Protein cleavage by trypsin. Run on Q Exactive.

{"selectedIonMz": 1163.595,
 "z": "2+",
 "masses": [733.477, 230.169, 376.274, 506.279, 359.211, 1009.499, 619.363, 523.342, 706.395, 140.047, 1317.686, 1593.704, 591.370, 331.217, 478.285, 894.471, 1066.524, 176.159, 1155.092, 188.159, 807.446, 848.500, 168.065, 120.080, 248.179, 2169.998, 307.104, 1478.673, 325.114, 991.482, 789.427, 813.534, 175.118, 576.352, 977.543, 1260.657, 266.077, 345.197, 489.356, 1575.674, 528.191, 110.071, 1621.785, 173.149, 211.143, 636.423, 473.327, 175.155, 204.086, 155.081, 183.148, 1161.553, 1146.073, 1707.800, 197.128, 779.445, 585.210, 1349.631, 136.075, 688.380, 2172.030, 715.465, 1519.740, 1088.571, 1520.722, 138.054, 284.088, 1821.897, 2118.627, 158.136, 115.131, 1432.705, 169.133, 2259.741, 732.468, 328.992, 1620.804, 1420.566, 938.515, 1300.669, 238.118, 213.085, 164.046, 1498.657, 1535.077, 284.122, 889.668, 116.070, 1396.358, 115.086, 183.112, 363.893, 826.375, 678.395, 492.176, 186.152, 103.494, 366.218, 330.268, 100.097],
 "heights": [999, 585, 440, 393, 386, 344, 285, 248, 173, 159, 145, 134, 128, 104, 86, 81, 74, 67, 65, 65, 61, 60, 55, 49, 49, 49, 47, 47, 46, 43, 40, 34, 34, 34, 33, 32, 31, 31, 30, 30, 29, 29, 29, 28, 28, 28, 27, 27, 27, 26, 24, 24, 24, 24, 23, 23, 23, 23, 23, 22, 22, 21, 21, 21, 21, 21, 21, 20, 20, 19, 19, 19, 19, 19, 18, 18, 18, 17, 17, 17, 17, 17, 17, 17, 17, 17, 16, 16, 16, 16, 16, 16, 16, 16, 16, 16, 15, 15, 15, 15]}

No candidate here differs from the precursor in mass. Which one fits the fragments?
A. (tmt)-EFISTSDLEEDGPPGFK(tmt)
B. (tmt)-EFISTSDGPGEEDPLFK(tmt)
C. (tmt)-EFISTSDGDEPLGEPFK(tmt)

Answer: B ((tmt)-EFISTSDGPGEEDPLFK(tmt)).

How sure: 0.99
Annotation:
376.274,y1
523.342,y2
636.423,y3
733.477,y4
848.500,y5
977.543,y6
1260.657,y9
1317.686,y10
1432.705,y11
1519.740,y12
1620.804,y13
1707.800,y14
359.211,b1
506.279,b2
619.363,b3
706.395,b4
807.446,b5
894.471,b6
1009.499,b7
1066.524,b8
1349.631,b11
1478.673,b12
1593.704,b13
715.465,y4-18
1088.571,y7-18
1300.669,y10-17
688.380,b4-18
789.427,b5-18
991.482,b7-18
1575.674,b13-18
331.217,a1
478.285,a2
591.370,a3
678.395,a4
779.445,a5
1155.092,precursor-17^2
155.081,internal-GP
183.148,internal-PL-28
211.143,internal-PL
213.085,internal-DP
284.122,internal-PGE
528.191,internal-PGEED
120.080,F immonium
230.169,intact tag